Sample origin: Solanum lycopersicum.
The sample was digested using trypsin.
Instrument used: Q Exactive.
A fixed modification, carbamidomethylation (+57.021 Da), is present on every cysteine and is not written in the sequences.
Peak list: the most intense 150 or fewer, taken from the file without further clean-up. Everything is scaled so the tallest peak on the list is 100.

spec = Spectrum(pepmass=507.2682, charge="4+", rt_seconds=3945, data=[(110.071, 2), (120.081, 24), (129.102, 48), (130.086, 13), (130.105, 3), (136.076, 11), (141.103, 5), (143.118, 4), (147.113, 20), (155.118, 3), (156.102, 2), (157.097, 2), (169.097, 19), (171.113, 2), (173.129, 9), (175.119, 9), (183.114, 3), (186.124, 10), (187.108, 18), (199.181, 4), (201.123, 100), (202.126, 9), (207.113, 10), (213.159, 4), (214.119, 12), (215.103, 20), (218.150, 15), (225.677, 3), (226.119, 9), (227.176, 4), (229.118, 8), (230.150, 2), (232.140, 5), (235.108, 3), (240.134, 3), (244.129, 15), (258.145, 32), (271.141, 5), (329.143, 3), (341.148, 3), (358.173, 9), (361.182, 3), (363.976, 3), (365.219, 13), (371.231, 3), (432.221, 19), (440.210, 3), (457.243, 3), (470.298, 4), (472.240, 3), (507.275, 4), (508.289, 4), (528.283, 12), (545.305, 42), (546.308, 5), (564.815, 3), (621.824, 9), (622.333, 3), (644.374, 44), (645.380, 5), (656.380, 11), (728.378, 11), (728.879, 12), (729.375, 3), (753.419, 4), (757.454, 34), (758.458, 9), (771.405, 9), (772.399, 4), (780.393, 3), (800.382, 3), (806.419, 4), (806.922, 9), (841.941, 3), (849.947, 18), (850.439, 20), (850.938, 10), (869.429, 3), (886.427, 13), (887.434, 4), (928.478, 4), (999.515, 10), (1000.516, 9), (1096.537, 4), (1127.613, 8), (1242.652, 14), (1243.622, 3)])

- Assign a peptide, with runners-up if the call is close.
  VDISGVNVDKIDDKYFAK (high)

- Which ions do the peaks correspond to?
  201.123 (y2-NH3), 129.102 (y1-H2O), 258.145 (internal-ISG), 120.081 (imm(F)), 215.103 (b2), 147.113 (y1), 849.947 (y15 2+), 187.108 (a2), 218.150 (y2), 244.129 (internal-DK), 1242.652 (y10), 365.219 (y3), 886.427 (y7), 130.086 (y1-NH3), 528.283 (y4), 214.119 (internal-VN), 728.879 (y12 2+ isotope), 656.380 (y5), 136.076 (imm(Y)), 728.378 (y12 2+), 186.124 (internal-VN-CO), 999.515 (y8), 202.126 (y2-NH3 isotope), 621.824 (y10 2+), 1000.516 (y8 isotope), 771.405 (y6), 358.173 (internal-SGVN), 229.118 (internal-DI), 1127.613 (y9), 271.141 (internal-GVN), 887.434 (y7 isotope), 806.419 (y14 2+), 183.114 (y3 2+), 240.134 (internal-ISG-H2O), 457.243 (internal-NVDK), 472.240 (b5), 729.375 (y12 2+ 2nd isotope), 130.105 (y1-H2O isotope), 157.097 (internal-GV)

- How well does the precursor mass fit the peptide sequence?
  By calculation the m/z is 507.2677, which means an error of +0.9 ppm.

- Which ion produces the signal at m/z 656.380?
  m/z 656.380 is identified as y5, representing the last 5 residues (KYFAK), charge 1+.